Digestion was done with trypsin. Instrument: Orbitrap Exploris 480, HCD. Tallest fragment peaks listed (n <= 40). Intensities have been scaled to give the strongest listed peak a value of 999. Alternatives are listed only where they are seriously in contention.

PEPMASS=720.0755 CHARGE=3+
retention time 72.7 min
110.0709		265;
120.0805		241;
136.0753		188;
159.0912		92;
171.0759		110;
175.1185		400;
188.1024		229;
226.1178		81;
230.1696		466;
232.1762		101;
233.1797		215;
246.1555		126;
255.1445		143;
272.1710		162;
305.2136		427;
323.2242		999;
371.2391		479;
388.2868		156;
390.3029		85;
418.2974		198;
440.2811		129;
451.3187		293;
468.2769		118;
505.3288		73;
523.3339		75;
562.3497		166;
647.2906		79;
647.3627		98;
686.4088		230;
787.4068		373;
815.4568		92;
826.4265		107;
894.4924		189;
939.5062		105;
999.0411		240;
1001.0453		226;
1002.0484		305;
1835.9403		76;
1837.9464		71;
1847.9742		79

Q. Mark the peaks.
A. 120.0805 is immonium F; 136.0753 is immonium Y; 175.1185 is y1; 255.1445 is y2-NH3; 272.1710 is y2; 305.2136 is tag ion; 371.2391 is y3; 440.2811 is a1; 468.2769 is b1; 686.4088 is b6^2; 787.4068 is y7; 826.4265 is b4; 894.4924 is b10^2; 939.5062 is b5

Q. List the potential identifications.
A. [+304.2071]-YTEQLK[+304.2071]PFGDVPR
ID confidence: very high, 99%
Lower-ranked matches: nothing close

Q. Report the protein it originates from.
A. Glypican-4 (GPC4, O75487), residues 193 to 205.

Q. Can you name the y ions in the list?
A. y1, y2, y3 and y7.